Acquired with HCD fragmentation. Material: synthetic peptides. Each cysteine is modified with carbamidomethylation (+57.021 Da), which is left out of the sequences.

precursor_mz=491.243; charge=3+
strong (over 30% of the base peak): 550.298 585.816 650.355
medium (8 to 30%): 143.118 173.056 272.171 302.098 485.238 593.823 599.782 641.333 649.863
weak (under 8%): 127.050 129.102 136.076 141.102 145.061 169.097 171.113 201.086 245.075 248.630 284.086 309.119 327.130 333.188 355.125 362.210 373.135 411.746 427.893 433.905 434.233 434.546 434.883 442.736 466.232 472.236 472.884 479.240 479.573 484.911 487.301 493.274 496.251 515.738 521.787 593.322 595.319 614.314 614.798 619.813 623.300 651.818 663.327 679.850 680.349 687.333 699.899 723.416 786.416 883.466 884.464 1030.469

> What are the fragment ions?
136.076: immonium Y; 145.061: a2; 173.056: b2; 201.086: internal EA; 245.075: internal DE; 248.630: y4(2+); 284.086: b3-H2O; 302.098: b3; 333.188: y3; 355.125: b4-H2O; 362.210: y6(2+); 373.135: b4; 411.746: y7(2+); 472.236: y13(3+); 485.238: prec-H2O(3+); 493.274: y8(2+); 496.251: y4; 521.787: y9(2+); 550.298: y10(2+); 585.816: y11(2+); 595.319: y5; 641.333: y12-H2O(2+); 723.416: y6

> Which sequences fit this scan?
GDEAGGYVKVYTGR (very strong, 99%)